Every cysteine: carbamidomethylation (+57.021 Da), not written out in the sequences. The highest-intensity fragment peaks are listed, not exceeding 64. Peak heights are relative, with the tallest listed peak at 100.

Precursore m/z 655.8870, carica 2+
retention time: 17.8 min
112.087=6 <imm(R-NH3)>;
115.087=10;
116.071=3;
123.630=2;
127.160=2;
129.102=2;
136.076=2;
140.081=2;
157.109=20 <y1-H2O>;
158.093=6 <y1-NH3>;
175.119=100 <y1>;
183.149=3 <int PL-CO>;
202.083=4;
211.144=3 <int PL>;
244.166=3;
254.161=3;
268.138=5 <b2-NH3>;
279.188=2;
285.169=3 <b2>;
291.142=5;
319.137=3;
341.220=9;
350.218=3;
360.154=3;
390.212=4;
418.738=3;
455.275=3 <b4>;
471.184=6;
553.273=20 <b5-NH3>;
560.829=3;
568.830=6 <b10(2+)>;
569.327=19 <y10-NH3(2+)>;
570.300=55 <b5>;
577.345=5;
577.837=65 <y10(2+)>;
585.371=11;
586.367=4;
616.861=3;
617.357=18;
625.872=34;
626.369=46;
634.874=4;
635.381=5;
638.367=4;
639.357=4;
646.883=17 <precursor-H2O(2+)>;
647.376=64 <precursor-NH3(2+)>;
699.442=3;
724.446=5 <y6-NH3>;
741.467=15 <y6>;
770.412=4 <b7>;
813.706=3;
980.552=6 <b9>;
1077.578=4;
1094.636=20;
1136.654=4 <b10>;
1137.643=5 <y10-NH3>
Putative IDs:
* RQAVDISPLRR [0.99]
Elemental formula: C55H99N21O16
Calculated monoisotopic mass: 1309.7579 Da
Error: +1.2 ppm
Backbone bonds with an ion: 7 of 10
Neutral mass: 1309.759 Da
Order not shown by the fragments: A3-V4, I6-S7, P8-L9

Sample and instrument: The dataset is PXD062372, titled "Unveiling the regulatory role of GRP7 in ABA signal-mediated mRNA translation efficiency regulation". The sample was obtained from Arabidopsis thaliana. Sample conditions: material: seedlings, 3 days old; strain: Col-0; genotype: pACTIN2::FLAG-eL18y transgenic; extract: anti-FLAG immunoprecipitate; method: in-gel digest, nanoLC-MS/MS Q Exactive. The protease here was trypsin. The fragmentation method was HCD.